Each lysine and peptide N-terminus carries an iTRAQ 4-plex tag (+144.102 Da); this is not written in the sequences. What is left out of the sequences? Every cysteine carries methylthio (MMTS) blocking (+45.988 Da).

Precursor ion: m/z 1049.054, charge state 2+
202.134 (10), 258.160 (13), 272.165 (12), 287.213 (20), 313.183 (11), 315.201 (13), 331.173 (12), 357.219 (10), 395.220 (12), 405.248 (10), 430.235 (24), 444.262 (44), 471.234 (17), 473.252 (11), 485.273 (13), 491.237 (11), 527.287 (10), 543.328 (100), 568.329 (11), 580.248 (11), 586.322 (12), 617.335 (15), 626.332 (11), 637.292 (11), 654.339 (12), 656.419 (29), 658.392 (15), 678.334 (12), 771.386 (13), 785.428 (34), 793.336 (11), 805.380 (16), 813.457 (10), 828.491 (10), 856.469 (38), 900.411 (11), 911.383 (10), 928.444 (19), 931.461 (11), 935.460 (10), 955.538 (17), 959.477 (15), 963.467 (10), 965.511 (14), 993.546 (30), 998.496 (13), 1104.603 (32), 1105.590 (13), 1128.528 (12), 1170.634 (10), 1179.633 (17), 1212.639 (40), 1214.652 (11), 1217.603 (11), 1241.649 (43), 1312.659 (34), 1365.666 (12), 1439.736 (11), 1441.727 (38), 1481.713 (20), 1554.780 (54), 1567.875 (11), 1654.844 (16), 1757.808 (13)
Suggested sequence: GLEVIEAHWLFDLPASR - very high
Modified residues: only the fixed ones; Calculated monoisotopic mass: 2096.1177 Da; Intensity explained: 38%; Bond coverage: 10 of 16; Order not fixed by the main ion series: L2-E3, L10-D12, P14-R17
Ions assigned: b(1) at 202.13, y(4) at 430.24, b(3) at 444.26, b(4) at 543.33, b(5) at 656.42, b(8) at 993.55, y(9) at 1104.60, b(9) at 1179.63, y(10) at 1241.65, y(11) at 1312.66, y(12) at 1441.73, b(12) at 1554.78

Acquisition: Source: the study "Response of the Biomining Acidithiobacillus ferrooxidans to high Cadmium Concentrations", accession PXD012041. In terms of species, the sample is from Acidithiobacillus ferrooxidans ATCC 53993. Recorded for this sample: strain: ATCC 53993; material: cells; itraq mix: control (114), adapted to 100 mM CdSO4 (115), 60 min shock in 75 mM CdSO4 (116). Proteolytic enzyme: trypsin. Data acquired on TripleTOF 5600.